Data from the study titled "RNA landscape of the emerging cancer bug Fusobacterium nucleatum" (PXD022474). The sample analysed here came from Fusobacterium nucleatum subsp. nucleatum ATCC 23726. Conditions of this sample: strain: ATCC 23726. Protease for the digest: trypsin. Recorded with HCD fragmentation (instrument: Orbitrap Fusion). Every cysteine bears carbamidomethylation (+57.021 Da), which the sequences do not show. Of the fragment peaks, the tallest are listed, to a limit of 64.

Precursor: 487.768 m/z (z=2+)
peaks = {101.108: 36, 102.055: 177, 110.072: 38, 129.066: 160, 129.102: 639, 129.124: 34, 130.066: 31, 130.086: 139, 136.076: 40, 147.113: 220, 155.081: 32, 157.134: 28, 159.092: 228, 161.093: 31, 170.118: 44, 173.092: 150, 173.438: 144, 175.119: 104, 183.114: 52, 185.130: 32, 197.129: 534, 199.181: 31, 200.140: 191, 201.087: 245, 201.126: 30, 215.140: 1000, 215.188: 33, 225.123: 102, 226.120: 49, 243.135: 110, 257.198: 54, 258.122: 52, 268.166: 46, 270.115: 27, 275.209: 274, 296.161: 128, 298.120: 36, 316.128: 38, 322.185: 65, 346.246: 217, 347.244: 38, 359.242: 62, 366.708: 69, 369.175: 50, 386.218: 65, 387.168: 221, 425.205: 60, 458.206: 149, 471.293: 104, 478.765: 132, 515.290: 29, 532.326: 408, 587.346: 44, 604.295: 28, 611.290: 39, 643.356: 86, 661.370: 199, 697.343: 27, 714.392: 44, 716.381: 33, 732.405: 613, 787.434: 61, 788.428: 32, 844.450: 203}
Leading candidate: EIAEWAKK (confident, 99%)
Mods: none
Matched intensity: 74%
Cleavages seen: 6 of 7
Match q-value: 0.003
Protein match: N-acetyl sugar amidotransferase (HMPREF0397_1941, D5RFF6)
Location: 47-54
Organism: Fusobacterium nucleatum
Neutral mass: 973.521 Da
Ion assignments:
  215.140 a2
  129.102 y1-18
  732.405 y6
  532.326 y4
  275.209 y2
  201.087 AE internal
  159.092 immonium W
  387.168 AEW internal
  147.113 y1
  346.246 y3
  661.370 y5
  200.140 AK internal
  102.055 a1
  173.092 AE-28 internal
  458.206 AEWA internal
  130.086 y1-17
  478.765 prec-18^2
  296.161 b3-18
  243.135 b2
  225.123 b2-18
  643.356 y5-18
  366.708 y6^2
  322.185 y5-18^2
  386.218 WAK internal
  425.205 b4-18
  257.198 y2-18
  258.122 WA internal
  714.392 y6-18
  611.290 b5-18
  316.128 EW internal
  101.108 immonium K
  298.120 EW-18 internal
  185.130 IA internal
  157.134 IA-28 internal